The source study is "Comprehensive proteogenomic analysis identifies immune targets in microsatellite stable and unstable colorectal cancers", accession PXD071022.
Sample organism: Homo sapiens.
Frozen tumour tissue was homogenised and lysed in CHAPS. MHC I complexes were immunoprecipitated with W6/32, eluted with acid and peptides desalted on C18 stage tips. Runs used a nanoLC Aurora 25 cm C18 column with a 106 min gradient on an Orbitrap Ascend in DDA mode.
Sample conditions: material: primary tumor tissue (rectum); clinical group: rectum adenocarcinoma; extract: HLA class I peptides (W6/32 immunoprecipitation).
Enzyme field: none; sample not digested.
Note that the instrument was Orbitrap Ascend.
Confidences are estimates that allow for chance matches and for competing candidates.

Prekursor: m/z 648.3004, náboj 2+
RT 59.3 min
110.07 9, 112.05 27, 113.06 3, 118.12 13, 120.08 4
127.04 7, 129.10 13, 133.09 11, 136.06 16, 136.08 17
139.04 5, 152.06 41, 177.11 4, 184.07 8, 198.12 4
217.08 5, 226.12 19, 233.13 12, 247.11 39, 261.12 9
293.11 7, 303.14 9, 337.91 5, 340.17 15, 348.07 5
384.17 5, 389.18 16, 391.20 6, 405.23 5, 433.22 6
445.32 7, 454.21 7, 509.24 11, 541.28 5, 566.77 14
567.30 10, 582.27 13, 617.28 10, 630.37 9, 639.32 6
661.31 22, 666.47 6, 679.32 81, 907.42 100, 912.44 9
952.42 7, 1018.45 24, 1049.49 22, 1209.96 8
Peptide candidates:
1. YPQPMPPTHPM (confidence 99%)
PTMs: none | Formula: C59H86N14O15S2 | Precursor error: +1.8 ppm | Bonds covered: 7 of 10 | Measured neutral mass: 1294.586 Da
Peak identities:
ion	m/z
immonium H	110.07
immonium Y	136.08
internal-PQ-28	198.12
internal-PQ	226.12
a2	233.13
y2	247.11
b2	261.12
y6(2+)	340.17
y3	384.17
b3	389.18
internal-PPTH	433.22
y8(2+)	454.21
y9-18(2+)	509.24
y10(2+)	566.77
y5	582.27
b5	617.28
y6-18	661.31
y6	679.32
y8	907.42
y9-17	1018.45
b9	1049.49